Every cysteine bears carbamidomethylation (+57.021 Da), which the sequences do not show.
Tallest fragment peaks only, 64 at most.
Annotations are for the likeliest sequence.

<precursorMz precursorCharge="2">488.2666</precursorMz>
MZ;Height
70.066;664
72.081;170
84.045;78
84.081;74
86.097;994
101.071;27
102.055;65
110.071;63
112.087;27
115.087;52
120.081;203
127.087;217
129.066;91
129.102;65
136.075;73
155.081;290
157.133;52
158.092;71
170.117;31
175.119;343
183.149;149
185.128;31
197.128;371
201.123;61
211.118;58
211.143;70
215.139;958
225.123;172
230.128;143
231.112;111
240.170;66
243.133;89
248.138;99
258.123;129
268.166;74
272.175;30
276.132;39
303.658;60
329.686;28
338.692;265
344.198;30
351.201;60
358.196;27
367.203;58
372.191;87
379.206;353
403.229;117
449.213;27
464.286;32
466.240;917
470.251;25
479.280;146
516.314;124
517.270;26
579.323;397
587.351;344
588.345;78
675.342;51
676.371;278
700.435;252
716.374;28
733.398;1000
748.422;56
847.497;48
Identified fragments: 733.40 [y7] | 86.10 [imm(L/I)] | 215.14 [a2] | 466.24 [y4] | 70.07 [imm(P)] | 579.32 [y5] | 379.21 [y3] | 175.12 [y1] | 155.08 [int(GP)] | 676.37 [y6] | 338.69 [y6^2] | 127.09 [int(GP-CO)] | 120.08 [imm(F)] | 225.12 [b2-H2O] | 183.15 [int(PL-CO)] | 243.13 [b2] | 84.05 [imm(E-H2O)] | 268.17 [int(IGP)] | 158.09 [y1-NH3] | 211.14 [int(PL)] | 102.06 [a1] | 201.12 [int(LS)] | 367.20 [y7^2] | 716.37 [y7-NH3] | 329.69 [y6-H2O^2] | 112.09 [imm(R-NH3)] | 358.20 [y7-H2O^2] | 449.21 [y4-NH3]
Top candidate: EIGPLSGFR
Confidence: almost certain
Precursor error: +0.1 ppm
Cleavages seen: 6 of 8
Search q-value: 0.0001
Observed mass: 974.519 Da
Residues the ladder does not order: E1-I2, G7-F8

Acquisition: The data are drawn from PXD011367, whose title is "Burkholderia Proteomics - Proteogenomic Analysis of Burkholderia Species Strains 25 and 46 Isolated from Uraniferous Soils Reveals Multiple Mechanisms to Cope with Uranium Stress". The sample was obtained from Burkholderia sp. H5.7(2011). Sample details: strain: SRS-46; genome: SAMN08567954; material: cells; treatment: untreated (no uranium); dose: 0 µM uranium; time: 1 day; medium: 4 M medium with 0.04% yeast extract. The digest was prepared with trypsin. Instrument = Q Exactive.